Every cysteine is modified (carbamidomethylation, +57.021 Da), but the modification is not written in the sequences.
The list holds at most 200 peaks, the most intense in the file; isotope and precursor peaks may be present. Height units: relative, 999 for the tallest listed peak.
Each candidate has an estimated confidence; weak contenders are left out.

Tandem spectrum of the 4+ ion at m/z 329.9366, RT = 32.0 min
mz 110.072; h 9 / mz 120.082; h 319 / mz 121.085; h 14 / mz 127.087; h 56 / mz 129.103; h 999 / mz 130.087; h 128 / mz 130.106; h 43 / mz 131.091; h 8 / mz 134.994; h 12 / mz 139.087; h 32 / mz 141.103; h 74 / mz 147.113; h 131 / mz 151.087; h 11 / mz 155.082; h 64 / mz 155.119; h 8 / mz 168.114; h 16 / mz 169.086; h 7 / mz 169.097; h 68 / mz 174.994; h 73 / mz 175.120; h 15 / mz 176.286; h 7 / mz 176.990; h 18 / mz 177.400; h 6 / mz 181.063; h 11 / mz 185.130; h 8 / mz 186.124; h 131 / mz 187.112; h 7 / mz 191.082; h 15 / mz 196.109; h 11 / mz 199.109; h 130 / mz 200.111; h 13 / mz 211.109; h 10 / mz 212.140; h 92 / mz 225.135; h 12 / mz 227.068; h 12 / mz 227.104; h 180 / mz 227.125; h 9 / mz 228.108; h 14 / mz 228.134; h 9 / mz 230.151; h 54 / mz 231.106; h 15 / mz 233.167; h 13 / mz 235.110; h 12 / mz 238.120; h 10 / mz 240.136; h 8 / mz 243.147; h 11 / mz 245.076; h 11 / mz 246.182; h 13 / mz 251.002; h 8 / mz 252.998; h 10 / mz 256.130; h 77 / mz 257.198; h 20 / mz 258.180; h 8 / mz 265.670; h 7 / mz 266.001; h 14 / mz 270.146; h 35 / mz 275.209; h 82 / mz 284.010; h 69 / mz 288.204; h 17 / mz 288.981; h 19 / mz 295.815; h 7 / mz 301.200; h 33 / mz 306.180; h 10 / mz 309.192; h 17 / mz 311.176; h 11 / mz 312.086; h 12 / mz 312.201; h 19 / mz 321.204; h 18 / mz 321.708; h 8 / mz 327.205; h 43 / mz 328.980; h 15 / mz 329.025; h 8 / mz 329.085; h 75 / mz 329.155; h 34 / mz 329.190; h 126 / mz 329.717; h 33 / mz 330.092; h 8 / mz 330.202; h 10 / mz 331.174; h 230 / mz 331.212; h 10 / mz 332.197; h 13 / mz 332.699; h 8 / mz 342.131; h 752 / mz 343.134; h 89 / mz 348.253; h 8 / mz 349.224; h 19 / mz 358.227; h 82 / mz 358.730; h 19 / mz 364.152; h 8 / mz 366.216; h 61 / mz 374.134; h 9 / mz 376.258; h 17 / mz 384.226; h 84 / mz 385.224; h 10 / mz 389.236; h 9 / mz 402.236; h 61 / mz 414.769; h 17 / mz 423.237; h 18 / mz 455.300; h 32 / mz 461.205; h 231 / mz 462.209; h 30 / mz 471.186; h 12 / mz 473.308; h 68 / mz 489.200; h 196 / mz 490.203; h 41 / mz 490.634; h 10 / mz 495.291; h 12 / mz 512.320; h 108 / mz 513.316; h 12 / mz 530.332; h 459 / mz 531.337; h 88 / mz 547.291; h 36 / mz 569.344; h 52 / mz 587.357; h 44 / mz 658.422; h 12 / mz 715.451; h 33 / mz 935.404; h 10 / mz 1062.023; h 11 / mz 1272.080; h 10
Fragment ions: 129.103 = y1-H2O | 342.131 = b3 | 530.332 = y5 | 120.082 = immonium F | 461.205 = a4 | 489.200 = b4 | 227.104 = b2 | 147.113 = y1 | 186.124 = int(GK) | 199.109 = a2 | 130.087 = y1-NH3 | 512.320 = y5-H2O | 212.140 = int(TK-H2O) | 343.134 = b3 iso1 | 531.337 = y5 iso1 | 384.226 = int(KGPT) | 275.209 = y2 | 358.227 = y7++ | 256.130 = int(GPT) | 473.308 = y4 | 155.082 = int(GP) | 127.087 = int(GP-CO) | 230.151 = int(TK) | 130.106 = y1-H2O iso1 | 327.205 = int(PTK) | 490.203 = b4 iso1 | 715.451 = y7 | 455.300 = y4-H2O | 462.209 = a4 iso1 | 257.198 = y2-H2O | 358.730 = y7++ iso1 | 349.224 = y7-H2O++ | 321.204 = y6-NH3++ | 309.192 = int(PTK-H2O) | 414.769 = y8++ | 376.258 = y3 | 228.108 = b2 iso1 | 121.085 = immonium F iso1 | 200.111 = a2 iso1 | 227.068 = int(ED-H2O) | 658.422 = y6 | 471.186 = b4-H2O | 243.147 = int(GKG) | 245.076 = int(ED) | 238.120 = int(GPT-H2O) | 258.180 = y2-NH3 | 321.708 = y6-NH3++ iso1 | 131.091 = y1-NH3 iso1 | 265.670 = y5++
Candidates, best first:
1. PEDFLGKGPTKK [confident]
Mass error: +2.8 ppm | Bond coverage: 10 of 11 | Source protein: THO complex subunit 1 (THOC1, Q96FV9) | Taxon: Homo sapiens | Observed mass: 1315.717 Da | Stretches of unproven order: P1-E2

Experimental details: Species: Homo sapiens. Note that fragmentation was by HCD.